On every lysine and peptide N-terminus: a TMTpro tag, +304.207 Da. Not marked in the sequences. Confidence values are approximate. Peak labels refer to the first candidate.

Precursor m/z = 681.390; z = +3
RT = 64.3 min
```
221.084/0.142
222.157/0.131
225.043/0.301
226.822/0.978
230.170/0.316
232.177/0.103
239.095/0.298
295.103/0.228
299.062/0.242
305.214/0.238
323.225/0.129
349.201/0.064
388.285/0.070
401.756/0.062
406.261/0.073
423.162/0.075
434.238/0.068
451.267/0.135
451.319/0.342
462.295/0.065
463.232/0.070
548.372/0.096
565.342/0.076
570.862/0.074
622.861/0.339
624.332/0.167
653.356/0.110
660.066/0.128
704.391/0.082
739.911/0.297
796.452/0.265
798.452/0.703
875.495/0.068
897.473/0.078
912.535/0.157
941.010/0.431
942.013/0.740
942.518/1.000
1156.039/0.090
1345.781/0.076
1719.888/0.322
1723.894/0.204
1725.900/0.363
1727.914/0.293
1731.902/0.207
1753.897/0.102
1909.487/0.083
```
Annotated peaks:
y3: 451.27
y6: 798.45
y8: 1345.78
b1: 406.26
b4(2+): 565.34
b5(2+): 622.86
b6(2+): 704.39
b7(2+): 739.91
b8(2+): 796.45
y3-NH3: 434.24
cleaved tag: 305.21
Sequence: TQYKDYAILYR, 0.99
Mods: only the fixed ones; Share of listed intensity explained: 22%; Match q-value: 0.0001

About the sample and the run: The digesting enzyme was trypsin. Which instrument? Orbitrap Fusion Lumos.